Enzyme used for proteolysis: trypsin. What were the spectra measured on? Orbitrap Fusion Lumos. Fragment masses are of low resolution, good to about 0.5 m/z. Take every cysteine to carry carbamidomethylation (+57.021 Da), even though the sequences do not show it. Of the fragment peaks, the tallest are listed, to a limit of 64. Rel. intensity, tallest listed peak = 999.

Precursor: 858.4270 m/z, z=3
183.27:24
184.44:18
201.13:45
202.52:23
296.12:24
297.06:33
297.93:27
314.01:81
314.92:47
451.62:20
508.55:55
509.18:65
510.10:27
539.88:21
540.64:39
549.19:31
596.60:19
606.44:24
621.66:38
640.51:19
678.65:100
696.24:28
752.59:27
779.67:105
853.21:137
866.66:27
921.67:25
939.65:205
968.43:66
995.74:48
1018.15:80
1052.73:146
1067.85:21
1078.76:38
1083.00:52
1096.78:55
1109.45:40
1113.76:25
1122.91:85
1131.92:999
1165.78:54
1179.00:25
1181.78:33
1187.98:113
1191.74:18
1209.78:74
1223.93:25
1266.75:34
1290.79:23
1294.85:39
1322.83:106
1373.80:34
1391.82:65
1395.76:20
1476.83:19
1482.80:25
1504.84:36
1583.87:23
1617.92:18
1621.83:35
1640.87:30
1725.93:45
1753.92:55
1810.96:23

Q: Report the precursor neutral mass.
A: 2572.259 Da, which is the difference m/z − 1.00728 multiplied by 3.

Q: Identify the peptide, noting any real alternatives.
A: QALPEVGRTPEETLLCTGIGCSGK, probability 0.99

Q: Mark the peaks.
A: 508.55 = y5; 678.65 = y7; 779.67 = y8; 939.65 = y9; 1052.73 = y10; 1165.78 = y11; 1266.75 = y12; 1395.76 = y13; 1018.15 = y19^2; 1083.00 = y20^2; 1187.98 = y22^2; 921.67 = y9-H2O; 183.27 = b2-NH3; 696.24 = b13-H2O^2; 752.59 = b14-H2O^2

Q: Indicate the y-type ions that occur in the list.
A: y5, y7, y8, y9, y10, y11, y12, y13, y19, y20 and y22.

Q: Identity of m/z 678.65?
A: It is y7 at m/z 678.65: the last 7 residues (GIGCSGK), charge 1+.